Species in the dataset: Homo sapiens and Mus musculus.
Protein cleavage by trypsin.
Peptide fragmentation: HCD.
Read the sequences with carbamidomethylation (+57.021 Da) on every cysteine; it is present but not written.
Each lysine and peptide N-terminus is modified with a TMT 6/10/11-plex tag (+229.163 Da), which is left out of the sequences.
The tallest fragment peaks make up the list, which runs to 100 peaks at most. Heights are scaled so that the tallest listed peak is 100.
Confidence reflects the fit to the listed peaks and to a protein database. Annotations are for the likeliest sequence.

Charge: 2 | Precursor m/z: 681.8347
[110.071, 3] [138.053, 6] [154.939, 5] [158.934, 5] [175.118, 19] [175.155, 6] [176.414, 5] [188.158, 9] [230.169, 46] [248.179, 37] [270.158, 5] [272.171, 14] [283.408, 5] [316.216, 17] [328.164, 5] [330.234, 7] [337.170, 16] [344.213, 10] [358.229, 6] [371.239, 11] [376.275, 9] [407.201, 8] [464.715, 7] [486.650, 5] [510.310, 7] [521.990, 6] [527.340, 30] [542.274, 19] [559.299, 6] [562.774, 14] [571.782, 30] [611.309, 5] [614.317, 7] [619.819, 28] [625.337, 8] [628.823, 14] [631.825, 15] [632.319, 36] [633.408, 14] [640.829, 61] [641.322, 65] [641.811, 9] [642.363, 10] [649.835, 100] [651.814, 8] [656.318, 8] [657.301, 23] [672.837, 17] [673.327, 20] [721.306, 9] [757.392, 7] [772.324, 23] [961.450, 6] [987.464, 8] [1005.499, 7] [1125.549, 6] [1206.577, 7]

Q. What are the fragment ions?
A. 175.118 [y1]; 272.171 [y2]; 371.239 [y3]; 527.340 [y4]; 642.363 [y5]; 757.392 [y6]; 344.213 [b1]; 721.306 [b4]; 510.310 [y4-NH3]; 625.337 [y5-NH3]; 542.274 [b3-CH4SO]; 657.301 [b4-CH4SO]; 772.324 [b5-CH4SO]; 316.216 [a1]; 649.835 [prec-CH4SO^2]; 673.327 [prec-NH3^2]; 230.169 [whole tag]

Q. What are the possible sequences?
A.
1) NM[+15.9949]DDDRVPR | 99%